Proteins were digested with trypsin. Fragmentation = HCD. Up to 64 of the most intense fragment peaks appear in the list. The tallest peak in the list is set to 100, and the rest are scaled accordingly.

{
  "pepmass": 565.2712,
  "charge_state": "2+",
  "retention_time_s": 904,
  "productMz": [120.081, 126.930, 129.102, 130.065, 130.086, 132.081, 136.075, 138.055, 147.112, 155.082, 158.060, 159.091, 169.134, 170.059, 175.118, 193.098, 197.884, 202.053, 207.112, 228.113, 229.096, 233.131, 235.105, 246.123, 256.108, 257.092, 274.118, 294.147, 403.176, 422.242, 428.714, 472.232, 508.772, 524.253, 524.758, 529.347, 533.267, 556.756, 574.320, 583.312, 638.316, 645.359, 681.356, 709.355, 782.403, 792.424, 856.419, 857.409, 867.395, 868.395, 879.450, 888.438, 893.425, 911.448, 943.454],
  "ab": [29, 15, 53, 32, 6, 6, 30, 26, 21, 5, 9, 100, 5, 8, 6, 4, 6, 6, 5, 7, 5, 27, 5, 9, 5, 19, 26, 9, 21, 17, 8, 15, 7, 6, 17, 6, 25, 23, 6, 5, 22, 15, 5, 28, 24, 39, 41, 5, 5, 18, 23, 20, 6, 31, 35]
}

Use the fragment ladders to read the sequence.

The precursor at m/z 565.2712, charge 2+, has a neutral mass of 1128.528 Da.

y ladder from the C-terminus, baseline water + proton = 19.018:
y1 147.112: +128.094 = K
y2 294.147: +147.035 = M(+15.99)
y3 422.242: +128.095 = K
y5 638.316: +216.074 = a gap that could be D + T, or E + S
y6 709.355: +71.039 = A
y7 856.419: +147.064 = F
y8 943.454: +87.035 = S
MH+ minus the last y ion: 186.08 = W

Together the steps give WSFA[216.074]KM(+15.99)K, with each open stretch written as its mass.

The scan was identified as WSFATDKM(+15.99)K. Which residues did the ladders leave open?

216.074: TD, 216.075 by calculation
Its calculated mass is 1128.527 Da, and the precursor gives 1128.528.

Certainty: 99%
Fragment assignments: immonium W at 159.09, y1-H2O at 129.10, y7 at 856.42, y7-CH4SO at 792.42, y8 at 943.45, immonium F at 120.08, y6 at 709.36, b2 at 274.12, prec-CH4SO^2+ at 533.27, prec-NH3^2+ at 556.76, y8-CH4SO at 879.45, y5 at 638.32, y1 at 147.11, b3-H2O at 403.18, y3 at 422.24, y6-CH4SO at 645.36, y8^2+ at 472.23, y2 at 294.15, a2 at 246.12, y7^2+ at 428.71, y1-NH3 at 130.09, y5-CH4SO at 574.32, b2-H2O at 256.11, int(SF-CO) at 207.11, int(SF) at 235.11